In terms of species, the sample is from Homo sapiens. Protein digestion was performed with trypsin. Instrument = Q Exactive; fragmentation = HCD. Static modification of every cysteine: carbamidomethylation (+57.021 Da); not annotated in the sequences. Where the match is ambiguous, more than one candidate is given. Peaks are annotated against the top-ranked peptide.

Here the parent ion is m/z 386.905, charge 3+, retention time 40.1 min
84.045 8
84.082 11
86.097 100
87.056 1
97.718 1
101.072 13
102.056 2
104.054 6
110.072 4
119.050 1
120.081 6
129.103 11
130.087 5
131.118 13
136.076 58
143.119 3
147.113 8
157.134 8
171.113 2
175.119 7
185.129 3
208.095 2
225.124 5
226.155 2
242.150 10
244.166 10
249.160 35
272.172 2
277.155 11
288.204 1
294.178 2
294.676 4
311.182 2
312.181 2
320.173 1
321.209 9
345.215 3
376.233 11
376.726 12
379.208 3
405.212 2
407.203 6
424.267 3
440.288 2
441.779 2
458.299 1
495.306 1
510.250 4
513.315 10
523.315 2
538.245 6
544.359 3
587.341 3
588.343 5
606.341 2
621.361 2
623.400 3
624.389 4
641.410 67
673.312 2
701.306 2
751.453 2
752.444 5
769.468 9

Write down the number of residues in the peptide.
10 amino acid residues.

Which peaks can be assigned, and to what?
84.05	Q-NH3 immonium
84.08	K-NH3 immonium
86.10	L/I immonium
101.07	Q immonium
129.10	y1-H2O
130.09	y1-NH3
136.08	Y immonium
147.11	y1
157.13	LA-CO internal
185.13	LA internal
242.15	LQ internal
249.16	a2
277.16	b2
311.18	PGR internal
321.21	y6++
376.73	y7-NH3++
405.21	YLQ internal
424.27	PGRL internal
441.78	y8++
495.31	PGRLA internal
523.32	y9++
544.36	y5
624.39	y6-NH3
641.41	y6
752.44	y7-NH3
769.47	y7

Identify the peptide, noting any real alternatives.
IYLQPGRLAK, 0.99

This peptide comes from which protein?
Inter-alpha-trypsin inhibitor heavy chain H2 (ITIH2, P19823), residues 198 to 207.

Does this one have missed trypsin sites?
The missed-cleavage count is 1, with no cut after R7.

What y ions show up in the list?
y1, y5, y6, y7, y8 and y9.